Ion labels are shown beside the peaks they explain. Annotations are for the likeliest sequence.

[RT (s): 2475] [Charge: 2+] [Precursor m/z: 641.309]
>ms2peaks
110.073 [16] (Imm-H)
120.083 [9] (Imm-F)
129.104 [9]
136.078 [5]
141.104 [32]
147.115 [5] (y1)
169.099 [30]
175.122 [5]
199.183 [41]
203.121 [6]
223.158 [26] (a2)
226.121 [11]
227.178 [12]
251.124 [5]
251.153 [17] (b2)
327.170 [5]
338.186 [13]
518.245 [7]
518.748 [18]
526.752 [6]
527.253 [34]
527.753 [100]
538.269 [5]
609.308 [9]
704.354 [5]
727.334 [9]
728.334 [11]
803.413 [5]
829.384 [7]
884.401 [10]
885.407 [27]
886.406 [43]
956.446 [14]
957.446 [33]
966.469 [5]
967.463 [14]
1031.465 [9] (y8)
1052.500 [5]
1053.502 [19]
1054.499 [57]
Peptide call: HIFDQAFEM[Oxidation]K - 60%
Observed mass: 1280.603 Da

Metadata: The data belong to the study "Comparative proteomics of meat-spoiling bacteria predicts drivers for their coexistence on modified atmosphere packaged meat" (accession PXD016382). Recorded for this sample: material: bacterial cells; medium: meat simulation medium; time: exponential growth phase. Protease used: trypsin. The instrument was Q Exactive HF-X, and the fragmentation method was HCD.